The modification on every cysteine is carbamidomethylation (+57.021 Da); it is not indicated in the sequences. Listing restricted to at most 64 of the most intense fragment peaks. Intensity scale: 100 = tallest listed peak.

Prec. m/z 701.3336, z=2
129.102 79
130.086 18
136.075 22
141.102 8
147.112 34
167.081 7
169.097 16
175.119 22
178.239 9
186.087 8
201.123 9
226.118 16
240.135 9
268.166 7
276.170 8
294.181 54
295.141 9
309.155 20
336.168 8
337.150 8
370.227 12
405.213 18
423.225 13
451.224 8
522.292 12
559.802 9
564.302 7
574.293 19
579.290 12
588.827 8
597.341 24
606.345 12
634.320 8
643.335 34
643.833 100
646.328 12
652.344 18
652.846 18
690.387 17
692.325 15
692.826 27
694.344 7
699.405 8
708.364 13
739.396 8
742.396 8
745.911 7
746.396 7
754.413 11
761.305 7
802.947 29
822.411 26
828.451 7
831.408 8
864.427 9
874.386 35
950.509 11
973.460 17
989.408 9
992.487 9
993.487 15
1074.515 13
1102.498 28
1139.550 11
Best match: QGS(ph)VKNWVEFK (almost certain, 99%)
PTMs: phosphorylation on S3; Calculated monoisotopic mass: 1400.6490 Da; Explained intensity: 34%; Taxon: Mus musculus; Residues whose order the peaks leave open: Q1-G2, S3-V4
Fragment ions: y1-H2O+ at 129.102, y1-NH3+ at 130.086, y1+ at 147.112, b2+ at 186.087, y2-H2O+ at 276.170, y2+ at 294.181, y3-H2O+ at 405.213, y3+ at 423.225, y4+ at 522.292, y9-H3PO4++ at 559.802, b10-H3PO4++ at 579.290, precursor-H3PO4++ at 652.344, precursor-H3PO4++ isotope at 652.846, precursor-H2O++ at 692.325, y5+ at 708.364, y6+ at 822.411, y7+ at 950.509

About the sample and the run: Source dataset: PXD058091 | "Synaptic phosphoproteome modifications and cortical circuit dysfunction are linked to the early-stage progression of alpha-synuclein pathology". Biological source: Mus musculus. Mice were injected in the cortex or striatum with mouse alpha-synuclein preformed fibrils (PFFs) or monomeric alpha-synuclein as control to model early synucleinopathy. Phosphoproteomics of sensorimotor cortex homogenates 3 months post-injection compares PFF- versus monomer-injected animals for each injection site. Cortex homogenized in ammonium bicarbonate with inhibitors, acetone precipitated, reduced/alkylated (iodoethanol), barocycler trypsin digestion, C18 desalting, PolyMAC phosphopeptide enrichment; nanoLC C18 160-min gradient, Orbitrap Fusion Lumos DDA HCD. Conditions of this sample: strain: C57; material: sensorimotor cortex homogenate; treatment: alpha-synuclein preformed fibrils; time: 3 months post-injection; extract: phosphopeptide enrichment (PolyMAC). Proteolysis was carried out with trypsin. MS instrument: Orbitrap Fusion Lumos | fragmentation: HCD.